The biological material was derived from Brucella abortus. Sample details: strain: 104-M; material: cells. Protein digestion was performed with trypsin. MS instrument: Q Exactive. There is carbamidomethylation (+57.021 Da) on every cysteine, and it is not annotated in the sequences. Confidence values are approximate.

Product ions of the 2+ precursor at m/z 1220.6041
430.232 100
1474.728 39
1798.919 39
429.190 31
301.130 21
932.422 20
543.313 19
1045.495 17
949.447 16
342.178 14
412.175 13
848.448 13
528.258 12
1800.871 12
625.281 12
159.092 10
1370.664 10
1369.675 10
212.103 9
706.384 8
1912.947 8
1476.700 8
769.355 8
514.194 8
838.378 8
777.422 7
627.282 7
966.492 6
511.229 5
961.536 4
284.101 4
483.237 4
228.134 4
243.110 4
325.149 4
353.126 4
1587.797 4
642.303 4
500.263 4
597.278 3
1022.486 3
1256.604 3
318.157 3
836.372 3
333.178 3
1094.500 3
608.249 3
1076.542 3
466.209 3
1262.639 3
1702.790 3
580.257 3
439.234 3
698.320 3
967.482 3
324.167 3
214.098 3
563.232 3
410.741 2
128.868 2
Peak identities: 333.178 = y3 | 430.232 = y4 | 543.313 = y5 | 706.384 = y6 | 777.422 = y7 | 848.448 = y8 | 961.536 = y9 | 1076.542 = y10 | 1262.639 = y11 | 1474.728 = y13 | 1587.797 = y14 | 1798.919 = y16 | 1912.947 = y17 | 301.130 = b2 | 429.190 = b3 | 528.258 = b4 | 642.303 = b5 | 966.492 = b8 | 284.101 = b2-17 | 511.229 = b4-17 | 625.281 = b5-17 | 836.372 = b7-17 | 949.447 = b8-17 | 500.263 = a4 | 212.103 = internal NP | 228.134 = internal QV | 243.110 = internal NQ | 342.178 = internal NQV | 439.234 = internal QVNP | 514.194 = internal PDWD | 627.282 = internal PDWDI | 698.320 = internal PDWDIA | 159.092 = Imm-W
Candidate: WNQVNPNLPDWDIAAYIPGEK [99%]
Mods: none; Monoisotopic mass: 2439.1859 Da; Share of listed intensity explained: 73%; Bonds covered: 15 of 20; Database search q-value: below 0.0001; Source protein: Phosphate ABC transporter, phosphate-binding protein (BruAb1_2113, Q57AC5); Position in protein: 155-175